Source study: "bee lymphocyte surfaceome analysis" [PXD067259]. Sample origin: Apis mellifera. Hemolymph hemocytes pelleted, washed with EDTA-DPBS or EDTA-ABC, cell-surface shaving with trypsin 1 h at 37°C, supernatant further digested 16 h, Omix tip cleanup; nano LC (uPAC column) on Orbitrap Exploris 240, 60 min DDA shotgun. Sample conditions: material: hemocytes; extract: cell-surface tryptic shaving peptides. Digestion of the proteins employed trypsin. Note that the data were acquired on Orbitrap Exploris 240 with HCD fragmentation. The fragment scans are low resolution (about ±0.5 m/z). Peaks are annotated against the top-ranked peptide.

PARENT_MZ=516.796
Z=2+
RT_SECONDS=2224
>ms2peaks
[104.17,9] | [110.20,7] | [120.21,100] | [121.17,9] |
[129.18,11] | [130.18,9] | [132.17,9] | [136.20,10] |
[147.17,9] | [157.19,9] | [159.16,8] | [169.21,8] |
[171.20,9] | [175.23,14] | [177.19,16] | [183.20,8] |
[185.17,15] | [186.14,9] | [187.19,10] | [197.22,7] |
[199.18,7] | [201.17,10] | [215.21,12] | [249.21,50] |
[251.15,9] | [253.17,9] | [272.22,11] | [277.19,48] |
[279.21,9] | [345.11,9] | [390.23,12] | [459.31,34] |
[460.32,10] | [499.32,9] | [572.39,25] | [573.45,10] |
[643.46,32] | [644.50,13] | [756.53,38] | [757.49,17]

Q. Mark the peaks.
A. 175.23 [y1 +R]; 459.31 [y4 +GLN]; 572.39 [y5 +I]; 643.46 [y6 +A]; 756.53 [y7 +L]; 277.19 [b2 +FE]; 390.23 [b3 +L]; 157.19 [y1-H2O]; 272.22 [y2-NH3]; 249.21 [a2]; 460.32 [y4 13C]; 573.45 [y5 13C]; 644.50 [y6 13C]; 757.49 [y7 13C]

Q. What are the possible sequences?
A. {"FELAIGLNR": 0.99}

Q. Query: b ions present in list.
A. b2 and b3.

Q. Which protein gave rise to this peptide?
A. 60S ribosomal protein L36 (551870, A0A7M7GUZ2), residues 5 to 13.

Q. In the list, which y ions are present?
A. y1, y4, y5, y6 and y7.